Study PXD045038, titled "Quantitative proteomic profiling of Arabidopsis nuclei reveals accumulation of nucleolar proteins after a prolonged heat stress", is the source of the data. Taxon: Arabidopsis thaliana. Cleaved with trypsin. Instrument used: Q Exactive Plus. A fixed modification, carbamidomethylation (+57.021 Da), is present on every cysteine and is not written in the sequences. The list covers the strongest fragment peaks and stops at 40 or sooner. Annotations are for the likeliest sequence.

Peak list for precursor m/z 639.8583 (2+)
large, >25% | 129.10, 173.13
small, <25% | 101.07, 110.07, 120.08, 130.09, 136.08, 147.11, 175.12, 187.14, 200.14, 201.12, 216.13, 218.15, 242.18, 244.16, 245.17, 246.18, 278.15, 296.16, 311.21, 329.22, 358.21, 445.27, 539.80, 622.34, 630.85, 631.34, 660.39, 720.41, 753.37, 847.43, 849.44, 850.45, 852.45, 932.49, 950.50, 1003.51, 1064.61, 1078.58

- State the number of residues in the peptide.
  Residue count: 11.

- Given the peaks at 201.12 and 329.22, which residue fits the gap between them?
  Spacing 128.10 -> lysine (K), residue mass 128.09.

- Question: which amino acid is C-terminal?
  Lysine (K).

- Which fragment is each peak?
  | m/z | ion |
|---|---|
| 147.11 | y1 |
| 218.15 | y2 |
| 445.27 | y4 |
| 720.41 | y6 |
| 849.44 | y7 |
| 950.50 | y8 |
| 1078.58 | y9 |
| 539.80 | y9++ |
| 201.12 | b2 |
| 329.22 | b3 |
| 129.10 | y1-H2O |
| 130.09 | y1-NH3 |
| 200.14 | y2-H2O |
| 932.49 | y8-H2O |
| 311.21 | b3-H2O |
| 173.13 | a2 |
| 630.85 | parent-H2O++ |
| 631.34 | parent-NH3++ |
| 242.18 | int LK |
| 101.07 | Imm-Q |
| 120.08 | Imm-F |

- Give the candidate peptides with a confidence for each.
  SLKTEFQNLAK
Reliability: confident